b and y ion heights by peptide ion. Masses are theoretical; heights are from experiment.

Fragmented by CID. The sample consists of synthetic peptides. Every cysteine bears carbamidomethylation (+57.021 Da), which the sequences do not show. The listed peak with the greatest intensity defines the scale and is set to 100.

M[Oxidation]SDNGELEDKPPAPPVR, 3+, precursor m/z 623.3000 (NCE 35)
367.221 | 100 y7^2+
817.413 | 59 y15^2+
733.436 | 47 y7
609.846 | 41 y11^2+
636.383 | 40 y6
759.899 | 38 y14^2+
702.878 | 37 y13^2+
860.929 | 34 y16^2+
861.531 | 34 y8
468.293 | 27 y4
431.269 | 23 y8^2+
488.782 | 22 y9^2+
553.304 | 21 y10^2+
568.232 | 14 b10^2+
1135.457 | 13 b10
539.330 | 13 y5
234.650 | 12 y4^2+
235.075 | 12 b2
1007.362 | 12 b9
674.367 | 8 y12^2+
318.695 | 8 y6^2+
763.293 | 5 b7
892.335 | 5 b8
350.102 | 4 b3
616.759 | 4 b11^2+
650.209 | 4 b6
464.145 | 4 b4
847.391 | 4 b16^2+
700.804 | 4 b13^2+
749.330 | 3 b14^2+
521.166 | 3 b5
976.557 | 3 y9
371.240 | 2 y3
797.856 | 1 b15^2+
270.169 | 1 y5^2+
665.285 | 1 b12^2+
274.187 | 1 y2
175.119 | 1 y1
1232.510 | 1 b11
1105.600 | 1 y10
1400.600 | 1 b13
1218.684 | 1 y11
186.124 | 1 y3^2+
1347.727 | 1 y12

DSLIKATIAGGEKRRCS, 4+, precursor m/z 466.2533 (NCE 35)
510.754 | 100 y9^2+
553.982 | 49 y15^3+
340.838 | 48 y9^3+
516.288 | 34 y14^3+
457.271 | 28 b9^2+
567.296 | 24 y10^2+
729.414 | 19 b7
478.593 | 16 y13^3+
446.725 | 16 y7^2+
353.693 | 12 y5^2+
653.338 | 11 y12^2+
298.152 | 10 y7^3+
412.216 | 9 y11^3+
378.533 | 9 y10^3+
582.993 | 9 y16^3+
203.066 | 9 b2
429.234 | 8 b4
586.321 | 8 b16^3+
842.498 | 8 b8
435.895 | 6 y12^3+
642.862 | 6 b13^2+
422.182 | 6 y3
578.283 | 6 y4
317.159 | 6 y8^3+
316.150 | 5 b3
365.211 | 4 b7^2+
421.753 | 4 b8^2+
557.329 | 4 b5
628.366 | 4 b6
617.820 | 3 y11^2+
578.814 | 3 b12^2+
717.386 | 3 y13^2+
418.214 | 3 y6^2+
514.293 | 2 b11^2+
266.081 | 1 y2
289.645 | 1 y4^2+
236.131 | 1 y5^3+
706.378 | 1 y5
835.420 | 1 y6
830.470 | 1 y15^2+
279.145 | 1 y6^3+
279.168 | 1 b5^2+
193.432 | 1 y4^3+
913.535 | 1 b9
1027.578 | 1 b11
873.986 | 1 y16^2+
970.557 | 1 b10
1156.621 | 1 b12
892.442 | 1 y7

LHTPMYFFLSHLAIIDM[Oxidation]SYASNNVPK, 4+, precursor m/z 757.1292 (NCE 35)
928.117 | 100 b24^3+
892.981 | 64 b15^2+
729.389 | 45 y7
836.439 | 42 b14^2+
658.352 | 20 y6
244.166 | 13 y2
1067.529 | 13 b18^2+
1024.013 | 12 b17^2+
950.495 | 12 b16^2+
712.022 | 10 b18^3+
1068.543 | 10 y19^2+
892.106 | 8 y23^3+
892.452 | 8 y8
779.897 | 6 b13^2+
621.277 | 6 y11^2+
677.819 | 6 y12^2+
571.320 | 5 y5
979.484 | 5 y9
734.361 | 4 y13^2+
819.066 | 4 b21^3+
1149.060 | 3 b19^2+
563.763 | 3 y10^2+
619.307 | 3 b10^2+
446.730 | 3 y8^2+
490.246 | 2 y9^2+
960.468 | 2 b25^3+
971.475 | 2 y25^3+
663.675 | 2 y18^3+
826.422 | 2 y15^2+
1184.579 | 2 b20^2+
251.150 | 2 b2
596.970 | 2 y16^3+
633.999 | 2 b16^3+
343.234 | 2 y3
938.467 | 1 y17^2+
595.657 | 1 b15^3+
625.980 | 1 y17^3+
457.277 | 1 y4
995.009 | 1 y18^2+
1150.575 | 1 b9
816.075 | 1 y21^3+
1223.609 | 1 y21^2+
352.198 | 1 b3
519.249 | 1 b8^2+
520.267 | 1 b13^3+
372.181 | 1 b6^2+
1241.547 | 1 y11
859.755 | 1 y22^3+
1126.520 | 1 y10
1037.491 | 1 b8
1342.138 | 1 b23^2+
286.164 | 1 y5^2+
1228.095 | 1 b21^2+
329.680 | 1 y6^2+
365.198 | 1 y7^2+
1337.656 | 1 y23^2+
449.251 | 1 b4
225.129 | 1 b4^2+
1285.116 | 1 b22^2+
769.880 | 1 y14^2+
1237.607 | 1 b10
1651.836 | 1 y15
229.142 | 1 y4^2+
1456.709 | 1 y25^2+

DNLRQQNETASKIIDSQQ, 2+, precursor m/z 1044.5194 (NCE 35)
863.940 | 100 b15^2+
987.006 | 52 y17^2+
1170.550 | 34 b10
1385.677 | 26 b12
998.465 | 22 b8
1498.761 | 21 b13
1257.582 | 20 b11
806.426 | 14 b14^2+
1099.513 | 14 b9
749.884 | 14 b13^2+
971.485 | 12 b17^2+
918.489 | 11 y8
755.379 | 9 b6
1611.845 | 9 b14
1090.574 | 8 y10
869.422 | 8 b7
1726.872 | 7 b15
831.457 | 7 y7
989.526 | 6 y9
590.278 | 6 y5
703.362 | 5 y6
499.262 | 5 b4
929.984 | 4 y16^2+
873.442 | 4 y15^2+
627.321 | 3 b5
1333.659 | 3 y12
693.342 | 3 b12^2+
1219.616 | 2 y11
907.456 | 2 b16^2+
362.167 | 2 y3
477.194 | 1 y4
1813.904 | 1 b16
629.295 | 1 b11^2+
1589.777 | 1 y14
1461.718 | 1 y13
667.333 | 1 y12^2+
610.312 | 1 y11^2+
585.779 | 1 b10^2+
550.260 | 1 b9^2+
795.392 | 1 y14^2+
495.267 | 1 y9^2+
545.791 | 1 y10^2+
343.161 | 1 b3
1745.878 | 1 y15
1941.962 | 1 b17
1858.962 | 1 y16

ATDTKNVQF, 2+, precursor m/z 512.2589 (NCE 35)
429.719 | 100 b8^2+
858.432 | 67 b8
730.373 | 35 b7
851.426 | 33 y7
166.086 | 31 y1
294.145 | 15 y2
389.167 | 15 b4
173.092 | 11 b2
736.399 | 9 y6
635.351 | 8 y5
365.690 | 7 b7^2+
476.740 | 6 y8^2+
426.217 | 3 y7^2+
631.305 | 3 b6
288.119 | 3 b3
393.213 | 2 y3
517.262 | 1 b5
259.134 | 1 b5^2+
318.179 | 1 y5^2+
316.156 | 1 b6^2+
952.473 | 1 y8
507.256 | 1 y4